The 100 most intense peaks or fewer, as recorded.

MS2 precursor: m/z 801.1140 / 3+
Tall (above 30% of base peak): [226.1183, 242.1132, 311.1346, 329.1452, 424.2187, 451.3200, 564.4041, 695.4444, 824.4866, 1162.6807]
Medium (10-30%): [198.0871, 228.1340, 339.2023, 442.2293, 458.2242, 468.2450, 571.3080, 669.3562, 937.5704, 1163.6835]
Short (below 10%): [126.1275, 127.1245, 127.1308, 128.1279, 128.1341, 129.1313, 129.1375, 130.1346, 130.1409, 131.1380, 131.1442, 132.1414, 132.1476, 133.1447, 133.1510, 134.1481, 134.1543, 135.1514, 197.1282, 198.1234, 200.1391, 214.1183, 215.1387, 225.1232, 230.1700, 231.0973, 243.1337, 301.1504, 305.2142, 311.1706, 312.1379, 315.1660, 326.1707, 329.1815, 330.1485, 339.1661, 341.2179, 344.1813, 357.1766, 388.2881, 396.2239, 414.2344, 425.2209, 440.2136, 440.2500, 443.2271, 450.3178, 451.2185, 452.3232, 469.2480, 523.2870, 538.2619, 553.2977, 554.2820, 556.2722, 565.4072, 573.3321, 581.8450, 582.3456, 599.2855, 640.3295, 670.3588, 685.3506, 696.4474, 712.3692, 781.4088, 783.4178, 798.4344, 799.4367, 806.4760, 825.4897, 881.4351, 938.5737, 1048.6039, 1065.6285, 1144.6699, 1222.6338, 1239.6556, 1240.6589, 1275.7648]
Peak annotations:
m/z 451.3200: y1
m/z 564.4041: y2
m/z 695.4444: y3
m/z 824.4866: y4
m/z 937.5704: y5
m/z 1065.6285: y6
m/z 1162.6807: y7
m/z 581.8450: y7^2
m/z 1275.7648: y8
m/z 242.1132: b2
m/z 329.1452: b3
m/z 442.2293: b4
m/z 556.2722: b5
m/z 669.3562: b6
m/z 1239.6556: b11
m/z 806.4760: y4-H2O
m/z 1048.6039: y6-NH3
m/z 1144.6699: y7-H2O
m/z 573.3321: y7-NH3^2
m/z 311.1346: b3-H2O
m/z 424.2187: b4-H2O
m/z 538.2619: b5-H2O
m/z 881.4351: b8-H2O
m/z 1222.6338: b11-NH3
m/z 214.1183: a2
m/z 301.1504: a3
m/z 414.2344: a4
m/z 197.1282: internal IT-H2O
m/z 198.1234: internal PQ-CO
m/z 200.1391: internal IN-CO
m/z 215.1387: internal IT
m/z 225.1232: internal EL-H2O
m/z 226.1183: internal PQ
m/z 228.1340: internal IN
m/z 231.0973: internal TE
m/z 243.1337: internal EL
m/z 311.1706: internal QSI-H2O
m/z 315.1660: internal SIN
m/z 326.1707: internal ITE-H2O
m/z 329.1815: internal QSI
m/z 339.1661: internal ELN-H2O
m/z 339.2023: internal LPQ
m/z 341.2179: internal INI
m/z 344.1813: internal ITE
m/z 357.1766: internal ELN
m/z 443.2271: internal QSIN
m/z 458.2242: internal NITE
m/z 468.2450: internal PQLE
m/z 599.2855: internal PQLEM
m/z 712.3692: internal PQLEML
m/z 305.2142: whole tag
m/z 126.1275: reporter ion
m/z 127.1245: reporter ion
m/z 127.1308: reporter ion
m/z 128.1279: reporter ion
m/z 128.1341: reporter ion
m/z 129.1313: reporter ion
m/z 129.1375: reporter ion
m/z 130.1346: reporter ion
m/z 130.1409: reporter ion
m/z 131.1380: reporter ion
m/z 131.1442: reporter ion
m/z 132.1414: reporter ion
m/z 132.1476: reporter ion
m/z 133.1447: reporter ion
m/z 133.1510: reporter ion
m/z 134.1481: reporter ion
m/z 134.1543: reporter ion
m/z 135.1514: reporter ion
m/z 312.1379: b3-H2O 13C
m/z 330.1485: b3 13C
m/z 425.2209: b4-H2O 13C
m/z 452.3232: y1 13C
m/z 469.2480: internal PQLE 13C
m/z 565.4072: y2 13C
m/z 582.3456: y7^2 13C
m/z 670.3588: b6 13C
m/z 696.4474: y3 13C
m/z 825.4897: y4 13C
m/z 938.5737: y5 13C
m/z 1163.6835: y7 13C
m/z 1240.6589: b11 13C
Candidate peptides:
1. (+42.01)-AQSINITELNLPQLEMLK(+304.21) (very strong, 99%)
Mods: acetylation on the N-terminus and a TMTpro tag on K18; Formula: C100[13C]7H182N24[15N]2O33S; Error: -2.4 ppm; Matched intensity: 91%; Cleavages seen: 13 of 17; Order not shown by the fragments: A1-Q2, T7-N10

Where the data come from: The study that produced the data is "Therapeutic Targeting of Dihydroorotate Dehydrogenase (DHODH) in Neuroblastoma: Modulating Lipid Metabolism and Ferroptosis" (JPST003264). The sample was sourced from Homo sapiens. Sample conditions: strain: SK-N-BE(2)C; material: cells; medium: DMEM with 10% fetal bovine serum; mixed conditions: Regorafenib vs DMSO vehicle, DHODH shRNA knockdown vs LacZ control; fraction: fraction 7. Digestion: trypsin. MS instrument: Orbitrap Fusion Lumos | fragmentation: HCD.